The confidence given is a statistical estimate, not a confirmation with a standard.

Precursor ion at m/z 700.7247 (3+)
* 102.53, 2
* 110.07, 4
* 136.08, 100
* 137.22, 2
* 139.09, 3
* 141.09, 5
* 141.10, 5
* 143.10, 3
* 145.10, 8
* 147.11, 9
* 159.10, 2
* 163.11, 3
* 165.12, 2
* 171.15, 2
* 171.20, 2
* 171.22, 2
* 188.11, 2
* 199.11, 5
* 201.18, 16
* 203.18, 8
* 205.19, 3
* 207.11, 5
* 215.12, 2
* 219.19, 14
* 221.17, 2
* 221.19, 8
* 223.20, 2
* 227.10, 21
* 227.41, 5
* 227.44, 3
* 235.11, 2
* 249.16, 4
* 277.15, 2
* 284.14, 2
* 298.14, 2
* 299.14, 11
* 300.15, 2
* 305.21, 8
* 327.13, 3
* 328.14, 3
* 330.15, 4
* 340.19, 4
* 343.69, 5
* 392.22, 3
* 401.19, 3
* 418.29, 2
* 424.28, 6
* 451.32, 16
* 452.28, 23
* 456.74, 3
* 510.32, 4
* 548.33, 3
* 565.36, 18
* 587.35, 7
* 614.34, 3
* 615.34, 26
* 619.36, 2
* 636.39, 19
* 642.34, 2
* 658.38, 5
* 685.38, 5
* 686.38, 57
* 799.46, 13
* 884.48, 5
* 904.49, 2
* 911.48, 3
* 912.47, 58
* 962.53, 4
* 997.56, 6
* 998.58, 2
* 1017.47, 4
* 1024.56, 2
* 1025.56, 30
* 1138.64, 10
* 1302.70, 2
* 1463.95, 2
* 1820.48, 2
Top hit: (itraq8)-FYAPELLYYANK(itraq8)
Est. probability: 99%
Precursor mass error: -1.4 ppm | Intensity explained: 73% | Bond coverage: 10 of 11 | Peptide ends: one end was not made by the enzyme
Peak assignments: immonium Y at 136.08; b5 at 912.47; b3 at 686.38; b6 at 1025.56; b2 at 615.34; b1 at 452.28; int(PE) at 227.10; y3 at 636.39; y2 at 565.36; y1 at 451.32; y4 at 799.46; int(YY-CO) at 299.14; b7 at 1138.64; tag ion at 305.21; a2 at 587.35; a6 at 997.56; a1 at 424.28; a5 at 884.48; int(PE-CO) at 199.11; int(YA-CO) at 207.11; a3 at 658.38; y5 at 962.53; int(PEL) at 340.19; int(LY-CO) at 249.16; int(YY) at 327.13; y2-NH3 at 548.33; int(APE) at 298.14; int(YA) at 235.11; int(LY) at 277.15

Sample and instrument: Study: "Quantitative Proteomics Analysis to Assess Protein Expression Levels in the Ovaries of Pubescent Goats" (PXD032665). Source organism: Capra hircus. Conditions of this sample: strain: Anhui white goat; material: ovary; itraq mix: prepubertal and pubertal ovaries. Digestion protease: trypsin. Acquisition was done on Q Exactive HF.